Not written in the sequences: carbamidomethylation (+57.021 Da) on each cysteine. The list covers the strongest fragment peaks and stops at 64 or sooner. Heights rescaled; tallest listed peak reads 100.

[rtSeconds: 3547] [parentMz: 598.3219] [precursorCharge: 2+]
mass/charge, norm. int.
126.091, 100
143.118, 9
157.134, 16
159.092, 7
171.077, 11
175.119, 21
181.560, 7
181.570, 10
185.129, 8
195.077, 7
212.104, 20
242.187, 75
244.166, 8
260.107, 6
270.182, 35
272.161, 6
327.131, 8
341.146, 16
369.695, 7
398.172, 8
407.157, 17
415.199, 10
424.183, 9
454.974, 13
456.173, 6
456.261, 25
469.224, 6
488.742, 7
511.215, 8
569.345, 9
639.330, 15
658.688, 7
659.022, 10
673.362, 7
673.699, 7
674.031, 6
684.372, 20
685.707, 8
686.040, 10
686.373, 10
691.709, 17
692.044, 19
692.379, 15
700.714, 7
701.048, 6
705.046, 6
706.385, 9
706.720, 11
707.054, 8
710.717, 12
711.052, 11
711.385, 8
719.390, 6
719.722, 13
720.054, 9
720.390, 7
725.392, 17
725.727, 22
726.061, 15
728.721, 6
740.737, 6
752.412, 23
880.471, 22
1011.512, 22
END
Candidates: {"ALMQLK(ac)YMR": "90%"}
Modifications: acetylation on K6 | Calculated monoisotopic mass: 1194.6253 Da | Bonds covered: 6 of 8 | From protein: DNA-directed RNA polymerase I subunit RPA190 (RPA190, P10964) | Species: Saccharomyces cerevisiae | Order not fixed by the main ion series: A1-L2, Y7-M8
Marked peaks: 175.119 is y1, 469.224 is y3, 639.330 is y4, 752.412 is y5, 880.471 is y6, 1011.512 is y7, 185.129 is b2, 157.134 is a2, 126.091 is Imm-K(ac)-NH3, 143.118 is Imm-K(ac)

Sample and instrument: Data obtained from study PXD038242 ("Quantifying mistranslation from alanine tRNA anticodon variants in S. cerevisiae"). In terms of species, the sample is from Saccharomyces cerevisiae. Sample details: material: cells; medium: medium lacking leucine and uracil. The protein sample was treated with trypsin for digestion. Spectra from Orbitrap Eclipse, fragmentation method HCD.